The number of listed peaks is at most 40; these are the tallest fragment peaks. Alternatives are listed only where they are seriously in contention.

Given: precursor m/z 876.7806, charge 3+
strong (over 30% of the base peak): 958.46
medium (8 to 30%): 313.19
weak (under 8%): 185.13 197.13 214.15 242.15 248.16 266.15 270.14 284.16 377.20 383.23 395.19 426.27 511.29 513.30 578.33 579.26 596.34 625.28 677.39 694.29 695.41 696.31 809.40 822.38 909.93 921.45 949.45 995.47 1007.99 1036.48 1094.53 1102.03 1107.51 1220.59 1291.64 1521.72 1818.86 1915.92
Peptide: AIQLSTVPPAETEAIADVKDSDETK
Match confidence: 99%
PTMs: none
Elemental formula: C112H186N28O44
Explained intensity: 88%
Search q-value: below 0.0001
Stretches of unproven order: A1-I2, P9-E11, T12-E13, S21-D22, T24-K25
Peak assignments: 185.13 (b2), 197.13 (int(VP)), 214.15 (int(IQ-CO)), 242.15 (int(IQ)), 248.16 (y2), 266.15 (int(PPA)), 313.19 (b3), 377.20 (y3), 395.19 (int(PPAE)), 426.27 (b4), 513.30 (b5), 579.26 (y5), 596.34 (b6-H2O), 625.28 (int(PPAETE)), 694.29 (y6), 695.41 (b7-H2O), 822.38 (y7), 909.93 (y17^2), 921.45 (y8), 949.45 (y18-H2O^2), 958.46 (y18^2), 1007.99 (y19^2), 1036.48 (y9), 1102.03 (y21^2), 1107.51 (y10), 1220.59 (y11), 1291.64 (y12), 1521.72 (y14), 1818.86 (y17), 1915.92 (y18)

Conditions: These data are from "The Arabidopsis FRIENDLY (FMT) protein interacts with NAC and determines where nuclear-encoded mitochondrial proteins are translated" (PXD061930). Organism of origin: Arabidopsis thaliana. Enzymatic digestion was performed using trypsin. Instrument: Q Exactive Plus.